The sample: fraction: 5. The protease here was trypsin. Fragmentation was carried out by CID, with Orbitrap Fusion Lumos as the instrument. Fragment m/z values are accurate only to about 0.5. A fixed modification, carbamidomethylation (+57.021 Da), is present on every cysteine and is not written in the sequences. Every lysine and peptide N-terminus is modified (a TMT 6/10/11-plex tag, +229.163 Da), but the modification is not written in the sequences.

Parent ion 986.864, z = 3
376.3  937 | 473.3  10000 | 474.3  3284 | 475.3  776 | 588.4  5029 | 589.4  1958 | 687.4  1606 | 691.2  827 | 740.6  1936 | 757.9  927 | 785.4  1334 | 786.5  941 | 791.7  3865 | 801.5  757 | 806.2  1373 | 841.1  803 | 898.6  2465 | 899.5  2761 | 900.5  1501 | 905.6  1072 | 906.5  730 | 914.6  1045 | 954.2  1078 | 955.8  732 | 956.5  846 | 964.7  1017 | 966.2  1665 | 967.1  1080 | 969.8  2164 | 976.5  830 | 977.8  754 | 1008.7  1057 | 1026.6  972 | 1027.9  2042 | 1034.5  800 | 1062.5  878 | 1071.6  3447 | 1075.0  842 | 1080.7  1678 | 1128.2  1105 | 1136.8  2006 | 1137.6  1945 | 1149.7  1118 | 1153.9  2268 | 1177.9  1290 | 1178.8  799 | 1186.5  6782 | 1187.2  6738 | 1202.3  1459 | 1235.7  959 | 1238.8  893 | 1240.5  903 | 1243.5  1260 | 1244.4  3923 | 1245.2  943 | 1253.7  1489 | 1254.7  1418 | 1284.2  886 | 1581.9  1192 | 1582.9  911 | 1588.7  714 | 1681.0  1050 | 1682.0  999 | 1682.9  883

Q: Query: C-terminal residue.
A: Lysine, symbol K.

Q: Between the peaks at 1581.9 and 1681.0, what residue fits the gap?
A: Between the peaks lies a gap of 99.1, matching valine (V), for which the residue mass is 99.1.

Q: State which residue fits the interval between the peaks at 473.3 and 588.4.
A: The interval measures 115.1 and matches aspartate (D), residue mass 115.0.

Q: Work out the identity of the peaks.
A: 376.3: y(1) +K | 473.3: y(2) +P | 588.4: y(3) +D | 687.4: y(4) +V | 1034.5: y(7) +SM[+15.9949]L | 1149.7: y(8) +D | 1244.4: y(20)²⁺ | 785.4: b(5) | 898.6: b(6) +I | 1026.6: b(7) +Q | 1253.7: b(9) +NL | 1581.9: b(12) +DNV | 791.7: b(12)²⁺ | 1681.0: b(13) +V | 841.1: b(13)²⁺ | 905.6: b(14)²⁺ +E | 1136.8: b(18)²⁺ | 1186.5: b(19)²⁺ +V | 954.2: b(15)-H2O²⁺ | 474.3: y(2) 13C | 589.4: y(3) 13C | 1254.7: b(9) 13C | 1582.9: b(12) 13C | 1682.0: b(13) 13C

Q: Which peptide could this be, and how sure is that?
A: ELEALIQNLDNVVEDSM[+15.9949]LVDPK (confidence 0.99)

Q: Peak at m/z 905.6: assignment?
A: At m/z 905.6 the ion is b(14)²⁺, which denotes the first 14 residues (ELEALIQNLDNVVE), charge 2+.